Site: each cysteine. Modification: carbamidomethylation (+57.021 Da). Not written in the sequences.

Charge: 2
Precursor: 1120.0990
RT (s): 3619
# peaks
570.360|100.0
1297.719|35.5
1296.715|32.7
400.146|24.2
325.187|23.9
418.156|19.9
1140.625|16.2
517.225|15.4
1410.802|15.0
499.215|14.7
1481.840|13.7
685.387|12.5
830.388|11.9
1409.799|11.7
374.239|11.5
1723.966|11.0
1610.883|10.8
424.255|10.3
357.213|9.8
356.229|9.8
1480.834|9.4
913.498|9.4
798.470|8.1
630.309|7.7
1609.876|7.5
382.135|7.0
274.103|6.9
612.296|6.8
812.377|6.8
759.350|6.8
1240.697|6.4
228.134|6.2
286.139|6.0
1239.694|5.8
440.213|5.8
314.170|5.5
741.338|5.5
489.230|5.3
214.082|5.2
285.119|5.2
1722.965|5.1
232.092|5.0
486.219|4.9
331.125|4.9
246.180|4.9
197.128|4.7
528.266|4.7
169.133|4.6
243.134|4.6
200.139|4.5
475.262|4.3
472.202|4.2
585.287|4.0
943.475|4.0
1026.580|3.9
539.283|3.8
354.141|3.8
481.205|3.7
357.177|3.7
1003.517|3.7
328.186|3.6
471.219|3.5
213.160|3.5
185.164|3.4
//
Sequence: SGSADVLEALGVNIDLDPVQVK, probability 0.99
Elemental formula: C97H163N25O35 | Precursor error: +4.1 ppm | Bonds covered: 16 of 21 | Protein match: Anthranilate phosphoribosyltransferase (trpD, A3DDS8) | Neutral mass: 2238.183 Da | Order not shown by the fragments: S1-S3, A4-D5, P18-V19, V21-K22
Peaks accounted for: 246.180 y_2 +VK, 374.239 y_3 +Q, 570.360 y_5 +PV, 685.387 y_6 +D, 798.470 y_7 +L, 913.498 y_8 +D, 1026.580 y_9 +I, 1140.625 y_10 +N, 1239.694 y_11 +V, 1296.715 y_12 +G, 1409.799 y_13 +L, 1480.834 y_14 +A, 1609.876 y_15 +E, 1722.965 y_16 +L, 232.092 b_3 +SGS, 418.156 b_5 +AD, 517.225 b_6 +V, 630.309 b_7 +L, 759.350 b_8 +E, 830.388 b_9 +A, 943.475 b_10 +L, 356.229 y_3-H2O, 357.213 y_3-NH3, 214.082 b_3-H2O, 285.119 b_4-H2O, 400.146 b_5-H2O, 499.215 b_6-H2O, 612.296 b_7-H2O, 741.338 b_8-H2O, 812.377 b_9-H2O, 489.230 a_6, 169.133 int PV-CO, 185.164 int VL-CO, 197.128 int PV, 200.139 int NI-CO, 213.160 int VL, 228.134 int NI, 243.134 int LE, 274.103 int SAD, 286.139 int ADV, 314.170 int LEA, 325.187 int PVQ, 328.186 int DVL, 331.125 int GSAD, 424.255 int PVQV, 440.213 int DPVQ, 1240.697 y_11 isotope, 1297.719 y_12 isotope, 1410.802 y_13 isotope, 1481.840 y_14 isotope, 1610.883 y_15 isotope

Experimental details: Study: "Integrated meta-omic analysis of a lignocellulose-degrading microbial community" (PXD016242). Sample conditions: organism: SEM1b microbial consortium (Ruminiclostridium thermocellum, Coprothermobacter proteolyticus, Methanothermobacter thermautotrophicus and others); material: cells from culture; medium: spruce cellulose medium; time: 13 h. Digestion protease: trypsin. Acquisition details: instrument Q Exactive, fragmentation HCD.